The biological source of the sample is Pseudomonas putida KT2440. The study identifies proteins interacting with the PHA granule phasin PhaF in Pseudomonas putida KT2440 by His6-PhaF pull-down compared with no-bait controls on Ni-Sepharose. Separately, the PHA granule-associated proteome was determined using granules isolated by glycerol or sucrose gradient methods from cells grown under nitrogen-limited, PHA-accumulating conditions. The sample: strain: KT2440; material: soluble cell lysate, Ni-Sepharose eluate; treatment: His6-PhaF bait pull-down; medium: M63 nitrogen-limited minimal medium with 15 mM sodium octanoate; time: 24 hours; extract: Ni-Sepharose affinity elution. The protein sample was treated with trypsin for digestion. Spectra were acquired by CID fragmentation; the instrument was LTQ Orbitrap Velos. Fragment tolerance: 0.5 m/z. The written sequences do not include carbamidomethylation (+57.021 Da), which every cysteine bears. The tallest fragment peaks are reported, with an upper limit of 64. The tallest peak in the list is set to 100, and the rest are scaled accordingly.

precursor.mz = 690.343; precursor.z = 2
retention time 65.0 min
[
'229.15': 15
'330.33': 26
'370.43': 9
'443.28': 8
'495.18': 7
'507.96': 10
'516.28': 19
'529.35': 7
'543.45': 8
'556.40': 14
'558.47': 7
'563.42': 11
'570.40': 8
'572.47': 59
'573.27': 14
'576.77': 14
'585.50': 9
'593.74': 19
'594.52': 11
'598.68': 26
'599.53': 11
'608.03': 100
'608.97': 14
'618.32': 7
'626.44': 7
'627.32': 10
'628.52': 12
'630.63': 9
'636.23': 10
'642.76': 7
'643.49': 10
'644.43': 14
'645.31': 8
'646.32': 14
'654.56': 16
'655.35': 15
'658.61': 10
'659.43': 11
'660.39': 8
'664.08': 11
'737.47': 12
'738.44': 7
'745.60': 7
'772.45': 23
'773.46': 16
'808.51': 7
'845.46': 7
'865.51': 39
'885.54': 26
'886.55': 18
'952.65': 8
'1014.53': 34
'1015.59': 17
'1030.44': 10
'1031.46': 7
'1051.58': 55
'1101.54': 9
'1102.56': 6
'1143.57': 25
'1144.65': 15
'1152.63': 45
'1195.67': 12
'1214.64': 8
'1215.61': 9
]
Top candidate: ALGKWSELEEAF (confidence 0.99)
Molecular formula: C64H94N14O20 | Explained intensity: 40% | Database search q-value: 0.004 | Protein: Polyhydroxyalkanoate granule-associated protein GA2 (PP_5007, Q88D21) | Taxon: Pseudomonas putida | Peptide ends: one end was not made by the enzyme | Order taken from the database: A1-L2, G3-W5
Peak annotations: 443.28 -> b8++ | 495.18 -> y4 | 507.96 -> b9++ | 556.40 -> b5 | 572.47 -> b10++ | 608.03 -> b11++ | 626.44 -> b6-NH3 | 643.49 -> b6 | 737.47 -> y6 | 738.44 -> y6 isotope | 772.45 -> b7 | 885.54 -> b8 | 886.55 -> b8 isotope | 1014.53 -> b9 | 1015.59 -> b9 isotope | 1143.57 -> b10 | 1144.65 -> b10 isotope | 1195.67 -> y10 | 1214.64 -> b11